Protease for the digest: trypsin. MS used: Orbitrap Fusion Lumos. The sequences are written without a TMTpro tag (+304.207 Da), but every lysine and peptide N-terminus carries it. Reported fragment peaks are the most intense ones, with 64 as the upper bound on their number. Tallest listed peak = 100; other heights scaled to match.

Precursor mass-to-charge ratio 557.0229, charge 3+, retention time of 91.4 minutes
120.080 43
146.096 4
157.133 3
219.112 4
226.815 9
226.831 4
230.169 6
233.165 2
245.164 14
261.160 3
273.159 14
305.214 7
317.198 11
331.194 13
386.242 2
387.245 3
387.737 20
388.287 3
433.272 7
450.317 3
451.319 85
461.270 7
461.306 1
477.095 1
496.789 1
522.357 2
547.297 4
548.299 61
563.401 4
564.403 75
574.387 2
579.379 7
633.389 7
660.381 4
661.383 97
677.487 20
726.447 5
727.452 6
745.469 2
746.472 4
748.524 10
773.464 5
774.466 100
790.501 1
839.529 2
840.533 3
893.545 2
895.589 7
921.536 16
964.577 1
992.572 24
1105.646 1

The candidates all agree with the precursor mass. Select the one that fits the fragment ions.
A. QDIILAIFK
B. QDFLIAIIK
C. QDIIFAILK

C. b and y ions with a match: 6 for A, 9 for B and 12 for C.

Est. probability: 0.99
Interpreted peaks:
| m/z | ion |
|---|---|
| 451.32 | y1 +K |
| 564.40 | y2 +L |
| 677.49 | y3 +I |
| 748.52 | y4 +A |
| 895.59 | y5 +F |
| 433.27 | b1 +Q |
| 548.30 | b2 +D |
| 661.38 | b3 +I |
| 774.47 | b4 +I |
| 921.54 | b5 +F |
| 992.57 | b6 +A |
| 1105.65 | b7 +I |
| 633.39 | a3 |
| 746.47 | a4 |
| 893.55 | a5 |
| 964.58 | a6 |
| 219.11 | internal FA |
| 233.17 | internal IF-CO |
| 261.16 | internal IF |
| 120.08 | immonium F |
| 305.21 | intact tag |